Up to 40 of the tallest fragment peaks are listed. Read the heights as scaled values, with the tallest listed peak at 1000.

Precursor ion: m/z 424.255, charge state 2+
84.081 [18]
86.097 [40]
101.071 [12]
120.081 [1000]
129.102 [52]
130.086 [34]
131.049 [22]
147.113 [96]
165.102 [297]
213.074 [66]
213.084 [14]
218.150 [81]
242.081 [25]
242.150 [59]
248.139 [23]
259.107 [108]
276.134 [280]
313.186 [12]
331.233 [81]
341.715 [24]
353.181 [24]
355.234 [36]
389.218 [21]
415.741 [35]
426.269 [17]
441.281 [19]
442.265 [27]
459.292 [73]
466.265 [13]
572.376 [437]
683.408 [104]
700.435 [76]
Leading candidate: FQIQLAK
Certainty: confident, 99%
Runners-up: -
PTMs: none
Molecular formula: C40H66N10O10
Theoretical neutral mass: 846.4963 Da
Matched intensity: 85%
Cleavages seen: 6 of 6
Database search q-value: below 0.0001
Source protein: Large subunit ribosomal protein L14e (CNAG_04799, J9VSL1)
Position in protein: 114-120
Species: Cryptococcus neoformans
Observed mass: 846.495 Da
Peak labels: 84.081 Imm-K-NH3, 86.097 Imm-L/I, 101.071 Imm-Q, 120.081 Imm-F, 129.102 y1-H2O, 130.086 y1-NH3, 147.113 y1, 218.150 y2, 242.150 int(QI), 248.139 a2, 259.107 b2-NH3, 276.134 b2, 313.186 int(QLA), 331.233 y3, 355.234 int(IQL), 389.218 b3, 415.741 prec-NH3++, 426.269 int(IQLA), 441.281 y4-H2O, 442.265 y4-NH3, 459.292 y4, 572.376 y5, 683.408 y6-NH3, 700.435 y6

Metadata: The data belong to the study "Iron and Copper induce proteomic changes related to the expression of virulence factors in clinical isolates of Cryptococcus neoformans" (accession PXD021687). Sample: Cryptococcus neoformans VNI. Sample details: strain: clinical isolate 2807 (VNI); material: cytoplasmic protein extract of yeast cells; medium: minimal medium. Peptides were produced with trypsin as the protease. Tandem mass spectra were obtained on Q Exactive HF.